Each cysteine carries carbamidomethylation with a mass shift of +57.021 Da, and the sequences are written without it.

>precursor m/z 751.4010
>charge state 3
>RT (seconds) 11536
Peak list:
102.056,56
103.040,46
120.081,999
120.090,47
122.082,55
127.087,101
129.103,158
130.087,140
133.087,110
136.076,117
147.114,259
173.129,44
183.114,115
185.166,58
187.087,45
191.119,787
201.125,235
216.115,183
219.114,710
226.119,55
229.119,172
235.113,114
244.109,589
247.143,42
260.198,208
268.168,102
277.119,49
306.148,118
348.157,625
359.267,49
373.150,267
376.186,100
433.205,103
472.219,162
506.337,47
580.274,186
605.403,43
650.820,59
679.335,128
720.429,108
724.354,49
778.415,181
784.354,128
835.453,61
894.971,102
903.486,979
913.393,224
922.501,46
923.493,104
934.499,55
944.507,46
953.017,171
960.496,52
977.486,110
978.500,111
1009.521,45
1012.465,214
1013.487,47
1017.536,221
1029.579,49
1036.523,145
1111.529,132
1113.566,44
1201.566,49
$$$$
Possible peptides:
1. AFEVPARANFLNSN(deam)DVFVLK, probability 95%
PTMs: deamidation on N14; Theoretical neutral mass: 2251.1637 Da; Explained intensity: 61%; Protein match: Villin-1 (VIL1, P09327); Residues: 530-549; Neutral mass: 2251.181 Da; Order taken from the database: A1-F2, P5-L11
Ions assigned:
m/z 120.081: imm(F)
m/z 903.486: y16++
m/z 191.119: a2
m/z 219.114: b2
m/z 348.157: b3
m/z 147.114: y1
m/z 201.125: internal EV-CO
m/z 1017.536: y18++
m/z 260.198: y2
m/z 229.119: internal EV
m/z 953.017: y17++
m/z 129.103: y1-H2O
m/z 1036.523: y9
m/z 130.087: y1-NH3
m/z 720.429: y6
m/z 894.971: y16-NH3++
m/z 268.168: internal VPA
m/z 376.186: internal FEV
m/z 835.453: y7
m/z 102.056: imm(E)
m/z 277.119: internal FE
m/z 359.267: y3
m/z 506.337: y4
m/z 944.507: y17-NH3++
m/z 922.501: y8
m/z 605.403: y5
m/z 247.143: internal VF

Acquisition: The sample material stems from Homo sapiens. Recorded for this sample: method: Q Exactive, LC-MS/MS. The proteins underwent trypsin digestion. Fragmentation technique: HCD.